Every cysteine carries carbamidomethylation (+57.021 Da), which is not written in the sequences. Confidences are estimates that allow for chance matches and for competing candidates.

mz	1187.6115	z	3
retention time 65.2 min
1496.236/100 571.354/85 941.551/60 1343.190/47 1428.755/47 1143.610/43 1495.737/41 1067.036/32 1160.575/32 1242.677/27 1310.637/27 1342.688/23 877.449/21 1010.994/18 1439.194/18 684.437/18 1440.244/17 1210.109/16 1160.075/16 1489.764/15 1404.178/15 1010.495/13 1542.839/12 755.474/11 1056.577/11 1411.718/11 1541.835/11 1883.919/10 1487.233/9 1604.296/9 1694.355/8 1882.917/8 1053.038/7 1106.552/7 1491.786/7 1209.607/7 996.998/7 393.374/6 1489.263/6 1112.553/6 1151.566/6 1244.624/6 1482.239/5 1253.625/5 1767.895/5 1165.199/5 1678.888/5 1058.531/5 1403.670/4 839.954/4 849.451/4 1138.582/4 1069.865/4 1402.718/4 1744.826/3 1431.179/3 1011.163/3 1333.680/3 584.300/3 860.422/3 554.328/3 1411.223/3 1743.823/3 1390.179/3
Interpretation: LIQNDVGHPFSLAVFEDHLWVSDWAIPSVIR - 0.99
Modified residues: none
Elemental formula: C167H246N42O45
Mass error: -3.5 ppm
Intensity explained: 87%
Protein: Pro-epidermal growth factor (Egf, P01132)
Protein positions: 685-715
Taxon: Mus musculus
Neutral mass: 3559.813 Da
Stretches of unproven order: L1-D5, V6-G7, P9-V14, F15-E16, P27-R31
Peak labels:
1496.236/100 [b26^2+ isotope] 571.354/85 [y5] 941.551/60 [y8] 1343.190/47 [y23^2+ isotope] 1428.755/47 [y12] 1143.610/43 [y10] 1495.737/41 [b26^2+] 1067.036/32 [b19^2+] 1160.575/32 [b20^2+ isotope] 1242.677/27 [y11] 1310.637/27 [b23^2+] 1342.688/23 [y23^2+] 877.449/21 [b8] 1010.994/18 [b18^2+ isotope] 1439.194/18 [b25^2+] 684.437/18 [y6] 1440.244/17 [none] 1210.109/16 [b21^2+ isotope] 1160.075/16 [b20^2+] 1489.764/15 [y26^2+ isotope] 1404.178/15 [none] 1010.495/13 [b18^2+] 1542.839/12 [y13 isotope] 755.474/11 [y7] 1056.577/11 [y9] 1411.718/11 [y12-17] 1541.835/11 [y13] 1883.919/10 [b17 isotope] 1487.233/9 [b26-17^2+] 1604.296/9 [none] 1694.355/8 [none] 1882.917/8 [b17] 1053.038/7 [none] 1106.552/7 [none] 1491.786/7 [b14] 1209.607/7 [b21^2+] 996.998/7 [none] 393.374/6 [none] 1489.263/6 [y26^2+] 1112.553/6 [none] 1151.566/6 [b20-17^2+] 1244.624/6 [none] 1482.239/5 [none] 1253.625/5 [none] 1767.895/5 [b16] 1165.199/5 [none] 1678.888/5 [y14] 1058.531/5 [b19-17^2+] 1403.670/4 [b24^2+] 839.954/4 [y14^2+] 849.451/4 [a8] 1138.582/4 [none] 1069.865/4 [none] 1402.718/4 [y24-17^2+] 1744.826/3 [none] 1431.179/3 [none] 1011.163/3 [none] 1333.680/3 [y23-18^2+] 584.300/3 [b5] 860.422/3 [b8-17] 554.328/3 [y5-17] 1411.223/3 [y24^2+] 1743.823/3 [none] 1390.179/3 [none]

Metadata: The sample was sourced from Mus musculus. Sample conditions: genotype: humanized sickle cell disease (Townes); material: urinary exosomes. Enzymatic digestion was performed using trypsin. MS instrument: LTQ Orbitrap | fragmentation: CID.